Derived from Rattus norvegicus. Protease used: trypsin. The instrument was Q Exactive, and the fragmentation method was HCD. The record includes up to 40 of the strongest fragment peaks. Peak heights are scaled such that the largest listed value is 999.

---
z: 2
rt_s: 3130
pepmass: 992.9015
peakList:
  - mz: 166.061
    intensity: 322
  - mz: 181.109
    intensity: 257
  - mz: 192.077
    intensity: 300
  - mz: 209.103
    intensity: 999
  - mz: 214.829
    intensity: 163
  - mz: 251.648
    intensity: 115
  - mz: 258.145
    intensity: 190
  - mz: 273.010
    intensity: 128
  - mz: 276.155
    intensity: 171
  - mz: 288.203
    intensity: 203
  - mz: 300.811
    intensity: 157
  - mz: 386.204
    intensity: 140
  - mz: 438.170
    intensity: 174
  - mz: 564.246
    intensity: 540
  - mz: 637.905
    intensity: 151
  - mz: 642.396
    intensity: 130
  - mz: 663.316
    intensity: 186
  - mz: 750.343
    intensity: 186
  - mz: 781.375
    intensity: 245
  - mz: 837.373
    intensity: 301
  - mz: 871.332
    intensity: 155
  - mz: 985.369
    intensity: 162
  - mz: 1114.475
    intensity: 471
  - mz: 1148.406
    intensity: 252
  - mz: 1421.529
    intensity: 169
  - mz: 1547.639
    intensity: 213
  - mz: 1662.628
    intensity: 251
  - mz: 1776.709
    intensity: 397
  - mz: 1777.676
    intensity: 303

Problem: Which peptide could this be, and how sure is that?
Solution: AHNDC(+57.02)C(+57.02)INYSSVC(+57.02)QEK
P(correct): 0.99

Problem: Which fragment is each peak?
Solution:
- 276.155: y2
- 564.246: y4
- 663.316: y5
- 750.343: y6
- 837.373: y7
- 1114.475: y9
- 1547.639: y12
- 1662.628: y13
- 1776.709: y14
- 209.103: b2
- 438.170: b4
- 871.332: b7
- 985.369: b8
- 1148.406: b9
- 1421.529: b12
- 258.145: y2-H2O
- 386.204: y3-H2O
- 181.109: a2